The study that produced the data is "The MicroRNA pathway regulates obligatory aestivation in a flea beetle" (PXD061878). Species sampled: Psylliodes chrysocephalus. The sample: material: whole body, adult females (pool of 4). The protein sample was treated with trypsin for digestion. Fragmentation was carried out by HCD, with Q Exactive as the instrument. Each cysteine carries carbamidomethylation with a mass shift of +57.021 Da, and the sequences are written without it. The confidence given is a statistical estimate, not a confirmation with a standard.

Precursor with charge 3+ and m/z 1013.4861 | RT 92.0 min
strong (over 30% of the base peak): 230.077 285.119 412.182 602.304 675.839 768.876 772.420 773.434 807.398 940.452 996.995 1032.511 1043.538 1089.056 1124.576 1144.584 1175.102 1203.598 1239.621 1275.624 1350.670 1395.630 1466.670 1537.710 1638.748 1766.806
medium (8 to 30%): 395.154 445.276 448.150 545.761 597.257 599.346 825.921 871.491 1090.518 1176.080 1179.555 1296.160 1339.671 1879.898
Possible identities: {"GGDMSLETALALLQTAASEMEEESDKIAK": 0.99}
Modified residues: none
Bonds covered: 16 of 28
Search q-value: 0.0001
Source protein: VPS37 C-terminal domain-containing protein (PSYICH_LOCUS9263, A0A9P0CXW8)
Organism: Psylliodes chrysocephalus
Peaks accounted for: 1179.555 = y10, 1395.630 = y12, 1466.670 = y13, 1537.710 = y14, 1638.748 = y15, 1766.806 = y16, 1879.898 = y17, 940.452 = y17^2, 996.995 = y18^2, 1032.511 = y19^2, 1089.056 = y20^2, 1124.576 = y21^2, 1175.102 = y22^2, 1239.621 = y23^2, 1296.160 = y24^2, 1339.671 = y25^2, 230.077 = b3, 448.150 = b5, 772.420 = y7-18